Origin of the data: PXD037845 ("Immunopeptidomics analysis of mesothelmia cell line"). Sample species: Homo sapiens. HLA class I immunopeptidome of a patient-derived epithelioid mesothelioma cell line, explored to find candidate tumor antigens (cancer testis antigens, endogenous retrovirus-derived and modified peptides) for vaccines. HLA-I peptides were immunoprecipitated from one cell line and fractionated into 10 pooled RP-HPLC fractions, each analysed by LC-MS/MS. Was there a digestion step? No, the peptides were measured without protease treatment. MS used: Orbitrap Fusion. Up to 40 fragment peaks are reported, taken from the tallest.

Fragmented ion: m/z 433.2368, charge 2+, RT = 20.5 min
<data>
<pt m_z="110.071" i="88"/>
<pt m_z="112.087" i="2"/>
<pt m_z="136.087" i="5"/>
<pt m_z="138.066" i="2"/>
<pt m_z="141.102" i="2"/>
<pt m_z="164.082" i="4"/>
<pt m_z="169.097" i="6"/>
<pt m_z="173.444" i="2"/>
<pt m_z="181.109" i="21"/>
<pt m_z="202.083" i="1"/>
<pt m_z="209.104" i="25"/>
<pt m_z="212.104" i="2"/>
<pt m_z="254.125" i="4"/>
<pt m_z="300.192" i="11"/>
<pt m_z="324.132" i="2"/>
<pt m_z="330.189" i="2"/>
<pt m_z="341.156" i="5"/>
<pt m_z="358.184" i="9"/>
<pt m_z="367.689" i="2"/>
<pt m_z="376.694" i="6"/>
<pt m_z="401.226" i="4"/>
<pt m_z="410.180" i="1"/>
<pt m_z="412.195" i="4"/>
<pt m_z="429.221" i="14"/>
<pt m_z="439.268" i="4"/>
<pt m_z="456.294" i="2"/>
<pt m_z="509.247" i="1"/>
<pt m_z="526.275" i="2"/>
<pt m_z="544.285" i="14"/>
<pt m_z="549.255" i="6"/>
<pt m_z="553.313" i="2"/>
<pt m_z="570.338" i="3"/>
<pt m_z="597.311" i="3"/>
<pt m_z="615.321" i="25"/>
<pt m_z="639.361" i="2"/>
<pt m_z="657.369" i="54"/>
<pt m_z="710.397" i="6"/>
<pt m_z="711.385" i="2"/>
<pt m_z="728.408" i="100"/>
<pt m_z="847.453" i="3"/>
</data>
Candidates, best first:
- HASNRPAL (secure)
PTMs: none; Formula: C36H60N14O11; Error: +2.8 ppm; Backbone bonds with an ion: 6 of 7; Protein's organism: Homo sapiens; Precursor neutral mass: 864.459 Da; Residues whose order the peaks leave open: P6-A7
Ion assignments:
y3: 300.19
y4: 456.29
y5: 570.34
y6: 657.37
y7: 728.41
b2: 209.10
b4: 410.18
b7^2: 367.69
y4-NH3: 439.27
y5-NH3: 553.31
y6-H2O: 639.36
y7-H2O: 710.40
y7-NH3: 711.39
b5-NH3: 549.26
a2: 181.11
int(PA-CO): 141.10
int(PA): 169.10
int(SN): 202.08
int(SNR): 358.18
int(ASNR): 429.22
H immonium: 110.07
R-NH3 immonium: 112.09